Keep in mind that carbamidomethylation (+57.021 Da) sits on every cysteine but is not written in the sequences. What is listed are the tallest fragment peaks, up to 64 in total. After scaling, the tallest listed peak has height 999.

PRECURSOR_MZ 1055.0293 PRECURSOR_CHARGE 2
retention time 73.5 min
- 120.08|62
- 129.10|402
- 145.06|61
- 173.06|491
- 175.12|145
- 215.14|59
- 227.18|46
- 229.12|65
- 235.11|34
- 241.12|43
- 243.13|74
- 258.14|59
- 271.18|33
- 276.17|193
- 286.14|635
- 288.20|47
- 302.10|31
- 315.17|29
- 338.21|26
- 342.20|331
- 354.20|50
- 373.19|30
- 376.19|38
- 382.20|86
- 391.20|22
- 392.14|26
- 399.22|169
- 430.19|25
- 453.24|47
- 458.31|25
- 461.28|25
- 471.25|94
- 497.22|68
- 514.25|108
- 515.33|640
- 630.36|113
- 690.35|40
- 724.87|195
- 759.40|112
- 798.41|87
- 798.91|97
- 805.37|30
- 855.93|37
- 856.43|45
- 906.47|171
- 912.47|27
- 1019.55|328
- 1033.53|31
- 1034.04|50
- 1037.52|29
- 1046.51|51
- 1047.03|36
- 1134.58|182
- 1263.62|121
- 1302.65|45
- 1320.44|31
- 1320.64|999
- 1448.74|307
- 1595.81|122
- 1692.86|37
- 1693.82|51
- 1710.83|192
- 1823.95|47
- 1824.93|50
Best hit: (+43.01)-ELLDFKGEDLFEDGGIIR, probability 0.99
PTMs: carbamylation on the N-terminus
Molecular formula: C94H145N23O32
Calculated monoisotopic mass: 2108.0426 Da
Share of listed intensity explained: 81%
Organism: Homo sapiens
Neutral mass: 2108.044 Da
Peaks accounted for:
120.08 → imm(F)
145.06 → a1
173.06 → b1
175.12 → y1
227.18 → int. LL
229.12 → int. LD
258.14 → a2
271.18 → y2-NH3
276.17 → int. FK
286.14 → b2
288.20 → y2
302.10 → int. GED
315.17 → int. KGE
342.20 → int. LLD
376.19 → int. LDF
391.20 → int. DFK
392.14 → int. FED
399.22 → b3
430.19 → int. KGED
458.31 → y4
514.25 → b4
515.33 → y5
630.36 → y6
724.87 → y13^2+
759.40 → y7
798.41 → y14^2+
798.91 → y14^2+ M+1
855.93 → y15^2+
856.43 → y15^2+ M+1
906.47 → y8
1019.55 → y9
1046.51 → prec-NH3^2+
1134.58 → y10
1263.62 → y11
1320.64 → y12
1448.74 → y13
1595.81 → y14
1693.82 → y15-NH3
1710.83 → y15

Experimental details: The specimen is from Homo sapiens. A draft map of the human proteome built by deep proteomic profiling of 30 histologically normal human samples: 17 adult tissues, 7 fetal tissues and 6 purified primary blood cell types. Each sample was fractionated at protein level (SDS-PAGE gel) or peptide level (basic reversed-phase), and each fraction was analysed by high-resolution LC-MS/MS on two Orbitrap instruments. Recorded for this sample: clinical group: histologically normal; time: adult; material: monocytes; extract: basic reversed-phase peptide fractionation; method: basic reversed-phase fractionation, LTQ Orbitrap Elite; fraction: 11. The fragments were produced by HCD.